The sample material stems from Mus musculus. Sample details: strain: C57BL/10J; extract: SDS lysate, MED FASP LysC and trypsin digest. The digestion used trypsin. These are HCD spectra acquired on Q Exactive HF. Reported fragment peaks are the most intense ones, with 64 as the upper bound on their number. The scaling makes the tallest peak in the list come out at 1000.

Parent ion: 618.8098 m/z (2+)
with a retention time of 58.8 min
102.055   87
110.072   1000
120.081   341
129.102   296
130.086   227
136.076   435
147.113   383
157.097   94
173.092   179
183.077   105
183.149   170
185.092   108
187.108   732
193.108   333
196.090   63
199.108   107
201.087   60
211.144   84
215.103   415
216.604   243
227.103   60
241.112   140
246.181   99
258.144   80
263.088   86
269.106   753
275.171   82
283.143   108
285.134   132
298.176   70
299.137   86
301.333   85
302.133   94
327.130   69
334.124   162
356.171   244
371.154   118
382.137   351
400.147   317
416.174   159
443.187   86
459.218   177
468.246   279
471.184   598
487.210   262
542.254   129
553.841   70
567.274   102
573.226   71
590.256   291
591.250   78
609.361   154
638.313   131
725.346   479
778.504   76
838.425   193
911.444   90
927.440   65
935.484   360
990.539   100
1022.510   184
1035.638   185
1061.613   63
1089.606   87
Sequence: DVSPLSAYEQK
How sure: 99%
Lower-ranked matches: nothing close
Modifications: none
Chemical formula: C54H85N13O20
Calculated monoisotopic mass: 1235.6034 Da
Precursor mass error: +1.3 ppm
Backbone bonds with an ion: 8 of 10
Protein match: EH domain-binding protein 1 (Ehbp1, Q69ZW3)
Position in protein: 717-727
Species: Mus musculus
Order not shown by the fragments: D1-V2, Y8-E9
Ions assigned:
a2: 187.108
y6: 725.346
immonium Y: 136.076
b2: 215.103
y1: 147.113
y8: 935.484
y1-H2O: 129.102
y8++: 468.246
y1-NH3: 130.086
y7: 838.425
y9: 1022.510
y5: 638.313
y4: 567.274
b3: 302.133
immonium E: 102.055
y2: 275.171
y2-NH3: 258.144
int. SPL: 298.176